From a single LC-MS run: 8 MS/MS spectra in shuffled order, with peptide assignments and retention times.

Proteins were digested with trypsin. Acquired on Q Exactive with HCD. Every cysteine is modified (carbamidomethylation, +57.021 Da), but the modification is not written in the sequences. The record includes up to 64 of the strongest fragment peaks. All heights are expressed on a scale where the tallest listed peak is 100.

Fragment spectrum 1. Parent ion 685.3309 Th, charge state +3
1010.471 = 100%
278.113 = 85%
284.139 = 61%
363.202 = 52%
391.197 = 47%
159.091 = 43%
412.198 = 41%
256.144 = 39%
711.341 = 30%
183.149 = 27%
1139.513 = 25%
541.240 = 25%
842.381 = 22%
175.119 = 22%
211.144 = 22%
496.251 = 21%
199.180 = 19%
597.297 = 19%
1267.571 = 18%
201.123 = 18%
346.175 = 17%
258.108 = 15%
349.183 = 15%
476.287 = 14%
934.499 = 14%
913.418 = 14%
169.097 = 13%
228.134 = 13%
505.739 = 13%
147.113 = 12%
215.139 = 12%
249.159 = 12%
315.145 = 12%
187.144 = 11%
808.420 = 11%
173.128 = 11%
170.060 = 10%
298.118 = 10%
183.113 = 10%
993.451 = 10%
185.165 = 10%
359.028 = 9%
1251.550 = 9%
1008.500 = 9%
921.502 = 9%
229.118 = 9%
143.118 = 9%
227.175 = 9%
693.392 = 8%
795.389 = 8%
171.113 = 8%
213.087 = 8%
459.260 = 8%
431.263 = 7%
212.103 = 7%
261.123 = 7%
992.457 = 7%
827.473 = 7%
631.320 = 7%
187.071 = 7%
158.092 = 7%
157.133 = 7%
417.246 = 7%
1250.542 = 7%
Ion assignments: y1-NH3 (158.092), immonium W (159.091), internal PA (169.097), y1 (175.119), internal LP-CO (183.149), internal IL-CO (199.180), internal LP (211.144), internal IL (227.175), internal PW-CO (256.144), internal QE (258.108), b3 (278.113), internal PW (284.139), internal WQ (315.145), y3 (349.183), a4 (363.202), b4 (391.197), internal PWQ (412.198), y4 (496.251), y9^2 (505.739), internal PWQE (541.240), y5 (597.297), y6 (711.341), y7 (842.381), y8 (913.418), y9-H2O (992.457), y9-NH3 (993.451), y9 (1010.471), y10 (1139.513), y11-NH3 (1250.542), y11-NH3+i (1251.550), y11 (1267.571)
Rank 1: GGYILPWQEPAMNTFSSR 99%
RT (min): 44.2

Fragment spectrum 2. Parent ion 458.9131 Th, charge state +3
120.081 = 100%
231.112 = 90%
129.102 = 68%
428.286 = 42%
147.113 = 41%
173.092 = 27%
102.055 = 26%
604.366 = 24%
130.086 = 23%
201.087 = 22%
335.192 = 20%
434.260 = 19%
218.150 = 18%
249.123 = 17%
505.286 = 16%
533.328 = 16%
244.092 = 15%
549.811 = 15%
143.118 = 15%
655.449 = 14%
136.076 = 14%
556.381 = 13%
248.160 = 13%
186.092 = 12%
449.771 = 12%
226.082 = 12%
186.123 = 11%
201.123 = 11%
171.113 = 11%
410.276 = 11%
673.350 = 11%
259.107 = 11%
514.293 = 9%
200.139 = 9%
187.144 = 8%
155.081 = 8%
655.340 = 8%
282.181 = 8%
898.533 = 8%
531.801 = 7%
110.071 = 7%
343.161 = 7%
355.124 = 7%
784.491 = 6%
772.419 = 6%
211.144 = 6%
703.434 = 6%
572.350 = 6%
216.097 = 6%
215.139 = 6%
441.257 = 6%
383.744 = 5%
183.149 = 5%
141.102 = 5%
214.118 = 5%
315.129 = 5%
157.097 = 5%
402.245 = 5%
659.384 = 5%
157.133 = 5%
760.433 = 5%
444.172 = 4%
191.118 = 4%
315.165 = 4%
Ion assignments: a1 (102.055), immonium F (120.081), y1-H2O (129.102), y1-NH3 (130.086), y1 (147.113), internal AE-CO (173.092), internal PL-CO (183.149), y2-H2O (200.139), internal AE (201.087), y2-NH3 (201.123), internal PL (211.144), internal EN-CO (216.097), y2 (218.150), internal EN-H2O (226.082), internal EN (244.092), a2 (249.123), b2-H2O (259.107), internal PLA (282.181), internal AEN (315.129), internal NEV (343.161), y7-H2O^2 (383.744), y4-H2O (410.276), y4 (428.286), y8-NH3^2 (441.257), internal AENE (444.172), y8^2 (449.771), y9-H2O^2 (505.286), y9^2 (514.293), y10^2 (549.811), y5 (556.381), y6 (655.449), y7 (784.491), y8 (898.533)
Rank 1: EFAENEVKPLAK 99%
RT (min): 14.0

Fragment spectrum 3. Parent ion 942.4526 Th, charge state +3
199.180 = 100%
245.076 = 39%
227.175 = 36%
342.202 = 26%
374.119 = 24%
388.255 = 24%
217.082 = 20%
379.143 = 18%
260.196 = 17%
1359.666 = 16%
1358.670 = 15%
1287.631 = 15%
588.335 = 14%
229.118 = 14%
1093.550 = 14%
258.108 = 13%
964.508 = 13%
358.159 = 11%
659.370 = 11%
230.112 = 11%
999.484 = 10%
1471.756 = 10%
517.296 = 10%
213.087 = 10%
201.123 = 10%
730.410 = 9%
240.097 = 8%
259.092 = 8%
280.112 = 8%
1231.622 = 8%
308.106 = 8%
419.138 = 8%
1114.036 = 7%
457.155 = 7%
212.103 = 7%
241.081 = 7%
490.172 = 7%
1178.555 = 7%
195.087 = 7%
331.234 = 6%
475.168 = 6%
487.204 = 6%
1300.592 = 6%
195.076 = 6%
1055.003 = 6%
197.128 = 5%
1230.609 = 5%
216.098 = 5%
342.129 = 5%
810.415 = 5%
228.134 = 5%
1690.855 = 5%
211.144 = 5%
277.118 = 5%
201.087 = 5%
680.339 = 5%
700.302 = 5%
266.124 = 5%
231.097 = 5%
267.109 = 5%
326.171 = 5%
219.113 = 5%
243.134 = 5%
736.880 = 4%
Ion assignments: internal GH (195.087), a2 (199.180), internal AE (201.087), internal LD-CO (201.123), internal TQ-H2O (212.103), internal ET-H2O (213.087), internal ES (217.082), internal FA (219.113), b2 (227.175), internal LD (229.118), internal TQ (230.112), internal ET (231.097), internal AEG-H2O (240.097), internal EE-H2O (241.081), internal DE (245.076), internal AEG (258.108), internal EE (259.092), y2 (260.196), internal AGH (266.124), internal HE (267.109), internal CF-CO (280.112), internal CF (308.106), y3 (331.234), b3 (342.202), internal LDE (358.159), internal DEE (374.119), internal CFA (379.143), y4 (388.255), internal DEET (475.168), internal LDEE (487.204), y5 (517.296), y6 (588.335), y7 (659.370), y8 (730.410), y10 (964.508), y11 (1093.550), y12 (1230.609), y12+i (1231.622), y13 (1287.631), y14 (1358.670), y14+i (1359.666), y15 (1471.756)
Rank 1: LLDEETQCFAFLAGHESFAAAEGAIK 99%
RT (min): 45.6

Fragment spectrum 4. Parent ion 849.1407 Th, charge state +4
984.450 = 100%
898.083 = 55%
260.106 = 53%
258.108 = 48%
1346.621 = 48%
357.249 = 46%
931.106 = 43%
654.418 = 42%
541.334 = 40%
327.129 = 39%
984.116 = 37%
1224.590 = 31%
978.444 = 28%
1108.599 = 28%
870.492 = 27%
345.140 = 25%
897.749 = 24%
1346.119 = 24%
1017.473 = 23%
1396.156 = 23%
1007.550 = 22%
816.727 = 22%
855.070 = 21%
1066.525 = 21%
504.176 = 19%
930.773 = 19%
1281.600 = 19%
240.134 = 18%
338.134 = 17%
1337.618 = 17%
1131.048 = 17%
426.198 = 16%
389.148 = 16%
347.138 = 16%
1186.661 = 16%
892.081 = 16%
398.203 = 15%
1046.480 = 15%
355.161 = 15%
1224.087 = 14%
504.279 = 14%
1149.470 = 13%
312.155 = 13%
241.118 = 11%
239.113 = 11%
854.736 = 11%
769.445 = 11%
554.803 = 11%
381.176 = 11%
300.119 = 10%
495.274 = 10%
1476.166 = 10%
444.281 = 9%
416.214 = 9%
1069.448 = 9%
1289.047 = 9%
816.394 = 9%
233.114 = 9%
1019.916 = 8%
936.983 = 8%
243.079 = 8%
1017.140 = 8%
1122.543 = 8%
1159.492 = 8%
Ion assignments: internal TH (239.113), b3 (258.108), internal VC (260.106), b4-H2O (327.129), b4 (345.140), internal SVC (347.138), y3 (357.249), internal CVE (389.148), b5-H2O (426.198), y4 (444.281), y9-H2O^2 (495.274), internal CVED (504.176), y9^2 (504.279), y5 (541.334), y10^2 (554.803), y6 (654.418), y7 (769.445), y21^3 (816.394), y21^3+i (816.727), y22^3 (854.736), y22^3+i (855.070), y8 (870.492), y23^3 (897.749), y23^3+i (898.083), y24^3 (930.773), y24^3+i (931.106), y16^2 (936.983), y25^3 (984.116), y25^3+i (984.450), y9 (1007.550), y26^3 (1017.140), y26^3+i (1017.473), y19^2 (1066.525), y10 (1108.599), y20-NH3^2 (1122.543), y20^2 (1131.048), y21^2 (1224.087), y21^2+i (1224.590), y22^2 (1281.600), y23-NH3^2 (1337.618), y23^2 (1346.119), y23^2+i (1346.621)
Rank 1: GEASVCVEDWESGDRFTCTVTHTDLPSPLK 99%
RT (min): 33.1

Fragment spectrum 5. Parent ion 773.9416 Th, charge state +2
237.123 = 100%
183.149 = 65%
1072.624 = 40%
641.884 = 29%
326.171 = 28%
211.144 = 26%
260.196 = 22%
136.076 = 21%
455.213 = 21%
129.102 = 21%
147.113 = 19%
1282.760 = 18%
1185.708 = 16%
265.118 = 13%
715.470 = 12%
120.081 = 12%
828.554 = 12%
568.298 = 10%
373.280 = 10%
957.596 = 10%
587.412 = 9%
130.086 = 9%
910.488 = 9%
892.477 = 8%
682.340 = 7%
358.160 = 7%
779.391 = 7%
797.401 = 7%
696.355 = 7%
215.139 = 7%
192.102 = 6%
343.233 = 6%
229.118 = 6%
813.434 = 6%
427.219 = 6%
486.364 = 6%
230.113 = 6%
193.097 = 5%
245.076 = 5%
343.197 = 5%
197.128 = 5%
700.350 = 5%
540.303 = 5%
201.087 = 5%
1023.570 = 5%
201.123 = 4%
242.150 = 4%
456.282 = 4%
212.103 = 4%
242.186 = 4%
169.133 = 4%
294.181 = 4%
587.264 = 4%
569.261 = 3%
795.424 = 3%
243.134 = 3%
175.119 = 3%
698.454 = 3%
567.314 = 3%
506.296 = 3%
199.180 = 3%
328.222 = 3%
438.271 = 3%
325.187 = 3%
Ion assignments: y1-H2O (129.102), y1-NH3 (130.086), immonium Y (136.076), y1 (147.113), internal PL-CO (183.149), internal TL-H2O (197.128), internal LD-CO (201.123), internal PL (211.144), internal QT-H2O (212.103), internal TL (215.139), internal LD (229.118), internal QT (230.113), a2 (237.123), internal IQ (242.150), y2-H2O (242.186), internal EI (243.134), internal DE (245.076), y2 (260.196), b2 (265.118), internal IQT-H2O (325.187), internal PLD (326.171), internal TLI (328.222), internal IQT (343.197), internal LDE (358.160), y3 (373.280), internal PLDE (455.213), internal IQTL (456.282), y4 (486.364), internal PLDEI (568.298), y5 (587.412), y11^2 (641.884), internal PLDEIQ (696.355), y6 (715.470), y7 (828.554), y8 (957.596), y9 (1072.624), y10 (1185.708), y11 (1282.760)
Rank 1: TYPLDEIQTLILK 99%
RT (min): 53.7

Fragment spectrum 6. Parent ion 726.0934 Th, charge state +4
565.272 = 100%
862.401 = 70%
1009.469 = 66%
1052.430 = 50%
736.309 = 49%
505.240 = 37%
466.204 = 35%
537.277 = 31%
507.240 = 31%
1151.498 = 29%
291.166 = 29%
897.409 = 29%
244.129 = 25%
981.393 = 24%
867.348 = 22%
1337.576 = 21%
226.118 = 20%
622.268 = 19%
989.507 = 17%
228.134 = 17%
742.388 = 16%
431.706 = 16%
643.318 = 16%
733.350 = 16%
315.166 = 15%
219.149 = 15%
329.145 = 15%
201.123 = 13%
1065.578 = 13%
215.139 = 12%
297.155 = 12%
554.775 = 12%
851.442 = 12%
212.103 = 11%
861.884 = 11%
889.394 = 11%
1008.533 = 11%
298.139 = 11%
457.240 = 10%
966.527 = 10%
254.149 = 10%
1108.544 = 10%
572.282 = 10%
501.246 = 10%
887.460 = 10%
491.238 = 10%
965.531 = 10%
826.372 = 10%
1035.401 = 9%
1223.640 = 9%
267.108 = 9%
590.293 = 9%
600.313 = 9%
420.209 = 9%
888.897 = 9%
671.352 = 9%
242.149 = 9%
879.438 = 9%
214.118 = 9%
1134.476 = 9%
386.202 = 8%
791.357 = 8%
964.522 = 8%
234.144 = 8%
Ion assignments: internal AAA (214.118), y2 (234.144), internal VAA (242.149), internal DK (244.129), internal EH (267.108), y3 (291.166), internal PAE (298.139), internal ADK (315.166), b3 (329.145), internal AADK (386.202), y4 (420.209), b8^2 (431.706), b4 (466.204), internal ADKW (501.246), b9^2 (505.240), y5 (507.240), a5 (537.277), b10^2 (554.775), b5 (565.272), b11^2 (590.293), y6 (622.268), y7 (736.309), y15^2 (826.372), y16^2 (861.884), b8 (862.401), y8 (867.348), y17-NH3^2 (888.897), y17-NH3^2+i (889.394), y17^2 (897.409), y9 (981.393), b9 (1009.469), y10-NH3 (1035.401), y10 (1052.430), b10 (1108.544), y11-NH3 (1134.476), y11 (1151.498), y12 (1337.576)
Rank 1: AQEHVPAEFVAAADKWVANMNDSEGSK 99%
RT (min): 37.5

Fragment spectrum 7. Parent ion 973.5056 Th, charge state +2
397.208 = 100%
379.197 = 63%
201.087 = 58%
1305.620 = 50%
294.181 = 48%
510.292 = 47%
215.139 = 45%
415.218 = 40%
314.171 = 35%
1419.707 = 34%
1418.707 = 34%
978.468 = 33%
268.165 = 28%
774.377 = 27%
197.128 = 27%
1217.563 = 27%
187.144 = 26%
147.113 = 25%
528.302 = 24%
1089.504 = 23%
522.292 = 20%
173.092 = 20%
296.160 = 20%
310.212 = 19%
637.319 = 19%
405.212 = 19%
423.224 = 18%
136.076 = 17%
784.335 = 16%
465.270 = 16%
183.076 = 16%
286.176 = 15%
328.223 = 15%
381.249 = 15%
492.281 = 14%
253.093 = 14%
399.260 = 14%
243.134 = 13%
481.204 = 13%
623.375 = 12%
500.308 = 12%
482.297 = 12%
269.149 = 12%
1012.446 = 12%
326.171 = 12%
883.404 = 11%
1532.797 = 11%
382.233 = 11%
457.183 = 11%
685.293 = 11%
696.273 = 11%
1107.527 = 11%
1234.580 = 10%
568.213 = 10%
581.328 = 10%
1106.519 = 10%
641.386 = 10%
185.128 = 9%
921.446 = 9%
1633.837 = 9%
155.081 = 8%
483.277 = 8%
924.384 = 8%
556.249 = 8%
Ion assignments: y1 (147.113), a2 (173.092), b2-H2O (183.076), internal AL (185.128), internal LT-CO (187.144), internal LT-H2O (197.128), b2 (201.087), internal LT (215.139), internal HD (253.093), a3 (286.176), y2 (294.181), b3-H2O (296.160), internal LTL-H2O (310.212), b3 (314.171), internal LTL (328.223), b4-H2O (397.208), internal ALTL (399.260), y3-H2O (405.212), b4 (415.218), y3 (423.224), internal GFHD (457.183), internal HDVE (481.204), a5 (500.308), b5-H2O (510.292), y4 (522.292), b5 (528.302), b6-H2O (623.375), y5 (637.319), b6 (641.386), y6 (774.377), y7 (921.446), y8 (978.468), y9-NH3 (1089.504), y9 (1106.519), y9+i (1107.527), y10-NH3 (1217.563), y10 (1234.580), y11 (1305.620), y12 (1418.707), y12+i (1419.707)
Rank 1: EALTLLAQQGFHDVEFK 99%
RT (min): 36.6

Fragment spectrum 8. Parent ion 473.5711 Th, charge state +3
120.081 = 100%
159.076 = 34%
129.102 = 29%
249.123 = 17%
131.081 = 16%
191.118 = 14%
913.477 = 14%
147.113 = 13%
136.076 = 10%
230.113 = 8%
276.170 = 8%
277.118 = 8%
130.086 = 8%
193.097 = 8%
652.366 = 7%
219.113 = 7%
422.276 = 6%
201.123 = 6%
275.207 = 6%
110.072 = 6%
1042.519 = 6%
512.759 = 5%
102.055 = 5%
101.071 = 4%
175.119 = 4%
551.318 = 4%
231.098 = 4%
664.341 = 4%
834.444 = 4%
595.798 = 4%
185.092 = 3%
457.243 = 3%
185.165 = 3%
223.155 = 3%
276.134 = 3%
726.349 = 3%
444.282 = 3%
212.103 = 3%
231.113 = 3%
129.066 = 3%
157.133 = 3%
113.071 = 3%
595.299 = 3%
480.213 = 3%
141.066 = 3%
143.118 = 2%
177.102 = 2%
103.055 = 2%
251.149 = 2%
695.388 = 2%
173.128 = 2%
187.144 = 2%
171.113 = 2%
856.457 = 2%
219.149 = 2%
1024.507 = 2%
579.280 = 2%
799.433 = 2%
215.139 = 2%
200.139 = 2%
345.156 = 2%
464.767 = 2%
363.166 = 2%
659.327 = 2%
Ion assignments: internal GA-CO (101.071), immonium E (102.055), immonium F (120.081), internal GA (129.066), y1-H2O (129.102), y1-NH3 (130.086), a2 (131.081), b2-H2O (141.066), y1 (147.113), b2 (159.076), internal AF-CO (191.118), b3-H2O (212.103), internal AF (219.113), b3 (230.113), internal TE (231.098), internal FT-H2O (231.113), internal FT (249.123), y2 (275.207), internal GAF (276.134), internal FK (276.170), internal FE (277.118), internal GGFT (363.166), y3 (422.276), y8^2 (457.243), y9-H2O^2 (512.759), y4 (551.318), y10^2 (595.299), y10^2+i (595.798), y5 (652.366), y12^2 (659.327), y6 (799.433), y7 (856.457), y8 (913.477), y9-H2O (1024.507), y9 (1042.519)
Rank 1: TGAFEGGFTEFKK 99%
RT (min): 18.4